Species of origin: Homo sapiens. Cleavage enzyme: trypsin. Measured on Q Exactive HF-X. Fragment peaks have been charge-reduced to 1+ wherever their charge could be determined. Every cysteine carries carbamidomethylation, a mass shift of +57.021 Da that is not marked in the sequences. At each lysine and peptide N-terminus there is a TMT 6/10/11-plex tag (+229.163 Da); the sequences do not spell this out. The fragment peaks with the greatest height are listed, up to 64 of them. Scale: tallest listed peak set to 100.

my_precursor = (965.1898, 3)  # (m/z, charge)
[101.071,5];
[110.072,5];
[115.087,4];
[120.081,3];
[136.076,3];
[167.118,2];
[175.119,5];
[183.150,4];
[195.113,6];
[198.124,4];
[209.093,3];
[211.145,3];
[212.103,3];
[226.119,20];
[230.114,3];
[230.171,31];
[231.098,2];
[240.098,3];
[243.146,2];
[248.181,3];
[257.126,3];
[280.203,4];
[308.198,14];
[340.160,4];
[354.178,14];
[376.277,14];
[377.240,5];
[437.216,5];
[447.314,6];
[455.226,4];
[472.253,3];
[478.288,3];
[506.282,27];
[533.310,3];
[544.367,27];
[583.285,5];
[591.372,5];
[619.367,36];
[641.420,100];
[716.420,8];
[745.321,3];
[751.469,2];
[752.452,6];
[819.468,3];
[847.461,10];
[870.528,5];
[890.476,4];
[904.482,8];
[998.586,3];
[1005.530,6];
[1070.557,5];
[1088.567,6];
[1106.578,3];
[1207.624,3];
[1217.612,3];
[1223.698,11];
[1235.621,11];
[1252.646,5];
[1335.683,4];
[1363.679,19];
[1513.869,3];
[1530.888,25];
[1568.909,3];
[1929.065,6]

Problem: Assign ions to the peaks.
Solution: 376.277 = y(1), 447.314 = y(2), 544.367 = y(3), 641.420 = y(4), 870.528 = y(6), 998.586 = y(7), 1223.698 = y(9), 1530.888 = y(12), 377.240 = b(1), 506.282 = b(2), 619.367 = b(3), 716.420 = b(4), 847.461 = b(5), 904.482 = b(6), 1005.530 = b(7), 1106.578 = b(8), 1235.621 = b(9), 1363.679 = b(10), 752.452 = y(5)-NH3, 1513.869 = y(12)-NH3, 1088.567 = b(8)-H2O, 1217.612 = b(9)-H2O, 478.288 = a(2), 591.372 = a(3), 819.468 = a(5), 1207.624 = a(9), 1335.683 = a(10), 167.118 = int(PP-CO), 183.150 = int(LP-CO), 195.113 = int(PP), 198.124 = int(QP-CO), 211.145 = int(LP), 212.103 = int(QT-H2O), 226.119 = int(QP), 230.114 = int(QT), 231.098 = int(TE), 257.126 = int(QQ), 308.198 = int(PPL), 354.178 = int(PQQ), 455.226 = int(PQQT), 533.310 = int(PPLPQ), 583.285 = int(PQQTQ), 101.071 = imm Q, 120.081 = imm F, 230.171 = cleaved tag

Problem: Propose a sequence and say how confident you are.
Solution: FELPMGTTEQPPLPQQTQPPAK
How sure: 99%

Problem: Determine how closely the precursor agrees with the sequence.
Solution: From the calculated m/z, 965.1893, an error of +0.5 ppm follows.

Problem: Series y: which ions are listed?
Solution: y1, y2, y3, y4, y6, y7, y9 and y12.